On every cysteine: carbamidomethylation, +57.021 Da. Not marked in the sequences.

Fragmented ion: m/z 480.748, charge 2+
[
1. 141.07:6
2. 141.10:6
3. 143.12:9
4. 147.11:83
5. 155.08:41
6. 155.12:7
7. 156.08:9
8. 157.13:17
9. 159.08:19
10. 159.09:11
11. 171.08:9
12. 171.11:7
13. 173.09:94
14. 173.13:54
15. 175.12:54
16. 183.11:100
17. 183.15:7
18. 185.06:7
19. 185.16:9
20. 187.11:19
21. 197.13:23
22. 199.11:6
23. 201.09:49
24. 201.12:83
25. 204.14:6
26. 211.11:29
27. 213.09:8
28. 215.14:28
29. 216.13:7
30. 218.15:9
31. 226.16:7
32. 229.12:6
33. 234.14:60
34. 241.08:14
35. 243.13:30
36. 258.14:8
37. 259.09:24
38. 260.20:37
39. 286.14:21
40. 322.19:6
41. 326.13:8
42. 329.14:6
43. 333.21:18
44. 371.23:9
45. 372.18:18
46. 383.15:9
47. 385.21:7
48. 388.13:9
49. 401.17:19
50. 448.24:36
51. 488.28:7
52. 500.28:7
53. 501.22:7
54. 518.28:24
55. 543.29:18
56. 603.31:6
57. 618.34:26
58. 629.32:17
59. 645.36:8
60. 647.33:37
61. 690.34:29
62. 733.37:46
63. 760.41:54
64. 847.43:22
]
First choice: AEIEEELK - 50%; AELEEELK - 50%
The I/L forms fit the peaks equally well.
Fragment matches, assuming the first: {"173.09": "a2", "147.11": "y1", "760.41": "y6", "201.09": "b2", "260.20": "y2", "647.33": "y5", "518.28": "y4", "372.18": "internal-EIE", "629.32": "y5-H2O", "388.13": "internal-EEE", "371.23": "y3-H2O", "500.28": "y4-H2O"}

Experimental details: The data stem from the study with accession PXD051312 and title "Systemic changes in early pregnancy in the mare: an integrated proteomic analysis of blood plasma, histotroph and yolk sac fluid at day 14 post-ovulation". Sampled organism(s): Equus caballus. enzyme=trypsin. The fragments were produced by HCD.